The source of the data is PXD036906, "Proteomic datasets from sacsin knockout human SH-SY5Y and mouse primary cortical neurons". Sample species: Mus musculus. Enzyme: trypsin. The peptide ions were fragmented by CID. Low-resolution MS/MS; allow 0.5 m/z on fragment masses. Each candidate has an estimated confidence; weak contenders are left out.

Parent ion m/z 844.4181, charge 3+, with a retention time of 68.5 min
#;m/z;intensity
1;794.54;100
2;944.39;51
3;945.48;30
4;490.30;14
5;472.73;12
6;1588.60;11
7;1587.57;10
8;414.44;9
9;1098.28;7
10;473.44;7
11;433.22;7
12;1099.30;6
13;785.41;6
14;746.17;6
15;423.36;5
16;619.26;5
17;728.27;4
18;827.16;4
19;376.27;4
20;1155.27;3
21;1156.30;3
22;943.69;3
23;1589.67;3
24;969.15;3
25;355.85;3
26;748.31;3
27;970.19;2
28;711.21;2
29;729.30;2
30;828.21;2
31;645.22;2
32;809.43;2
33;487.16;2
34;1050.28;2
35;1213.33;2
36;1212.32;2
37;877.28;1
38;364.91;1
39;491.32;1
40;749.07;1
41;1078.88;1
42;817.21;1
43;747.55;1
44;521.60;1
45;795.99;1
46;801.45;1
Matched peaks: 376.27 is y1, 414.44 is b7-H2O^2, 433.22 is y2, 472.73 is b8^2, 487.16 is b3, 490.30 is y3, 491.32 is y3 M+1, 619.26 is y4, 645.22 is b5, 728.27 is b6-H2O, 729.30 is b6-H2O M+1, 748.31 is y5, 785.41 is y12-H2O^2, 794.54 is y12^2, 943.69 is y15^2, 944.39 is b8, 945.48 is b8 M+1, 1587.57 is y12, 1588.60 is y12 M+1
Candidate: [TMT6plex]-AADGTTVVPPEEEEEEEGGK[TMT6plex]
Est. probability: 99%
Not ruled out: none
Calculated monoisotopic mass: 2530.2328 Da
Intensity explained: 79%
Bonds covered: 8 of 19
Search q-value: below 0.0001
Protein: FERM, ARHGEF and pleckstrin domain-containing protein 1 (Farp1, F8VPU2)
Protein's organism: Mus musculus
Measured neutral mass: 2530.232 Da